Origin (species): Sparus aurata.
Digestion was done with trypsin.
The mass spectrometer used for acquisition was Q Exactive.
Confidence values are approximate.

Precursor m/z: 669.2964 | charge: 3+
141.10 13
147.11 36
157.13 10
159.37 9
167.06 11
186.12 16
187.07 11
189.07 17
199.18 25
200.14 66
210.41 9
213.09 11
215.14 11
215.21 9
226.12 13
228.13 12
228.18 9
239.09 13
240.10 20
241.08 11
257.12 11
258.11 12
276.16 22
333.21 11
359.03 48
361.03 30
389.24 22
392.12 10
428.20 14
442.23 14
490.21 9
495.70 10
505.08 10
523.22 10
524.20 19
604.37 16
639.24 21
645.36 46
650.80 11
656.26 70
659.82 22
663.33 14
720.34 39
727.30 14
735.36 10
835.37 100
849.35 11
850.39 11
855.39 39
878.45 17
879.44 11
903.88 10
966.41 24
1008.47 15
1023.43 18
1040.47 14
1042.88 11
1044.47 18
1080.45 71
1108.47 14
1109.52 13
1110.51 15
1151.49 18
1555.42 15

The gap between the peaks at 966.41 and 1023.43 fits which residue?
The spacing of 57.02 matches glycine (G), whose residue mass is 57.02.

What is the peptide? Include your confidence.
AKPAGNSNDAGGMDDTDLEK
Certainty: 99%

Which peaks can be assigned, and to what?
835.37	y7
1080.45	y10
200.14	b2
720.34	y6
855.39	b9
147.11	y1
966.41	y8
276.16	y2
389.24	y3
1151.49	y11
1023.43	y9
1040.47	b12
428.20	b9 2+
226.12	internal PAG

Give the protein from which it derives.
Vasodilator-stimulated phosphoprotein (vaspb, A0A671V2Q8), residues 374 to 393.

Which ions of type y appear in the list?
y1, y2, y3, y6, y7, y8, y9, y10 and y11.